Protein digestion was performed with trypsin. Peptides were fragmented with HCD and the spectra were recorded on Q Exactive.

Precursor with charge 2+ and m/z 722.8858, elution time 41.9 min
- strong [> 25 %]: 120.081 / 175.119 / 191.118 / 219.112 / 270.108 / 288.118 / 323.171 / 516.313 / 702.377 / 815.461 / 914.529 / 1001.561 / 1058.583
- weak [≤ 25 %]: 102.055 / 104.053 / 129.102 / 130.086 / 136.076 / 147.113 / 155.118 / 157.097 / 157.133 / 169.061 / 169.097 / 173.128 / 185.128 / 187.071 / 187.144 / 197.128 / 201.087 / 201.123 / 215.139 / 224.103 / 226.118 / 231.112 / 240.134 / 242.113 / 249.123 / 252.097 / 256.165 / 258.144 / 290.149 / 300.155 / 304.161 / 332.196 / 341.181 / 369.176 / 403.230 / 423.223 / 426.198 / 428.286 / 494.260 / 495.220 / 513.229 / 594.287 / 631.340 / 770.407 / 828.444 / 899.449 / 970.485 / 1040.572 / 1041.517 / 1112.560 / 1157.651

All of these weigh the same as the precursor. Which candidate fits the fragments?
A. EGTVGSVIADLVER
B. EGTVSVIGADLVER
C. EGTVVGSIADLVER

The peptide is EGTVGSVIADLVER (A). The b and y ion matches total 13 for A, 10 for B and 11 for C.

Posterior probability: 99%
What each peak is: {"102.055": "a1+", "129.102": "internal VG-CO", "157.097": "internal VG", "157.133": "internal IA-CO", "169.061": "b2-H2O+", "173.128": "internal TV-CO", "175.119": "y1+", "185.128": "internal IA", "187.071": "b2+", "201.123": "internal TV", "240.134": "internal GTV-H2O", "258.144": "internal GTV", "270.108": "b3-H2O+", "288.118": "b3+", "300.155": "internal IAD", "304.161": "y2+", "369.176": "b4-H2O+", "403.230": "y3+", "426.198": "b5-H2O+", "513.229": "b6-H2O+", "516.313": "y4+", "631.340": "y5+", "702.377": "y6+", "815.461": "y7+", "914.529": "y8+", "1001.561": "y9+", "1040.572": "y10-H2O+", "1058.583": "y10+", "1157.651": "y11+"}